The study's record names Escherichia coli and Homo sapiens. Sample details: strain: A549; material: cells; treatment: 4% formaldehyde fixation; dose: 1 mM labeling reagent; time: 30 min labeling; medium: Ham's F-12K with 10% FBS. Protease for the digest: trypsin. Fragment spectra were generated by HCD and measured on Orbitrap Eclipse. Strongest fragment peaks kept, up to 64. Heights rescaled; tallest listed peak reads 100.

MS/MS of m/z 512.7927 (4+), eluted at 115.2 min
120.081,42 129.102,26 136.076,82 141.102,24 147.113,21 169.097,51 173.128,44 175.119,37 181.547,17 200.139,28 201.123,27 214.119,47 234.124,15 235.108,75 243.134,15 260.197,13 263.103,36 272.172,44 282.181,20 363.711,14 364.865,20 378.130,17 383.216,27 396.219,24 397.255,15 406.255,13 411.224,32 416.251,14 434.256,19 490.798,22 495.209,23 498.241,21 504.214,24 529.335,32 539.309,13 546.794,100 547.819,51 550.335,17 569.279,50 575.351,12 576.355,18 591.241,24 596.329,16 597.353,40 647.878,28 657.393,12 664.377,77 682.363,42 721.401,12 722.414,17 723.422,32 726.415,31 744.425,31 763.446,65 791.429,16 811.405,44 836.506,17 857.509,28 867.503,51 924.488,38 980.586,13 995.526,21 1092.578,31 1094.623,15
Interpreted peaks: y(1) (175.119), int(PAL) (282.181), b(7)-H2O^2 (363.711), y(10)^3 (364.865), y(3) (383.216), int(PALE) (411.224), b(4) (416.251), y(4) (498.241), b(5) (529.335), y(10)^2 (546.794), y(5) (569.279), y(11)^2 (596.329), b(6) (657.393), y(6) (682.363), b(7)-H2O (726.415), b(7) (744.425), y(7) (811.405), b(8) (857.509), y(8) (924.488), y(9) (995.526), y(10) (1092.578)
Peptide matches:
1. KISSIQSIVPALEIAN[+0.9840]AHR, firm
Modified residues: deamidation on N16
Error: -0.4 ppm
Bond coverage: 14 of 18
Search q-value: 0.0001
Protein: 60 kDa heat shock protein, mitochondrial (HSPD1, P10809)
Residues: 250-268
Taxon: Homo sapiens
Observed mass: 2047.142 Da
Order not shown by the fragments: K1-S4, A17-H18